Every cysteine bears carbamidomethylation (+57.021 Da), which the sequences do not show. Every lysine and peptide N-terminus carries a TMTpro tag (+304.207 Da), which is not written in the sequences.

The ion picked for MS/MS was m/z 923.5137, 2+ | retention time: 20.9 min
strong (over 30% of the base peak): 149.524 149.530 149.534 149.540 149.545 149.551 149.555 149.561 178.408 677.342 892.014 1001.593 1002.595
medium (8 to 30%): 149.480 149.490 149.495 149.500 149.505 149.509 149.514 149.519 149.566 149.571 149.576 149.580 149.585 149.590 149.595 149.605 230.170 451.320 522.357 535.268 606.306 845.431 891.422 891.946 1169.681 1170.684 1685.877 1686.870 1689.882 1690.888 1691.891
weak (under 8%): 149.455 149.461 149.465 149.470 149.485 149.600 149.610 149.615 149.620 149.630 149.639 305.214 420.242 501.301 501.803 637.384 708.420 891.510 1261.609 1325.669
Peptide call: DDAAPAPPVADAK (0.99)
Elemental formula: C69[13C]14H134N16[15N]4O26; Matched intensity: 22%; Bonds covered: 9 of 12; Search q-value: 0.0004; From protein: A-kinase anchor protein 1, mitochondrial (AKAP1, Q92667); Location: 282-294; Species: Homo sapiens; Residues whose order the peaks leave open: P5-A6, P7-V9
Peak assignments:
- y1 +K, 451.32
- y2 +A, 522.36
- y3 +D, 637.38
- y4 +A, 708.42
- y7 +PPV, 1001.59
- y7^2+, 501.30
- y9 +PA, 1169.68
- b1 +D, 420.24
- b2 +D, 535.27
- b3 +A, 606.31
- b4 +A, 677.34
- b6 +PA, 845.43
- whole tag, 305.21
- y7^2+ isotope, 501.80
- y7 isotope, 1002.60

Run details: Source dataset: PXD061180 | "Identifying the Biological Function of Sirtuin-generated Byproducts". The analysed material came from Homo sapiens. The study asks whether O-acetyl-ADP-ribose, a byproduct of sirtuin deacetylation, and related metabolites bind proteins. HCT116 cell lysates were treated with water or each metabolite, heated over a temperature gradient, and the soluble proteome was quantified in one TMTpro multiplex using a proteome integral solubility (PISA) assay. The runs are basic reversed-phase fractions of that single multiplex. Sample details: strain: HCT116; material: cell lysate; extract: soluble fraction after 48-58 °C heat gradient; multiplexed treatments: water control, O-acetyl-ADP-ribose, ADP-ribose, nicotinamide, NAD, AMP (1 mM each). Protease for the digest: trypsin. Instrument: Orbitrap Fusion Lumos (fragmentation by HCD).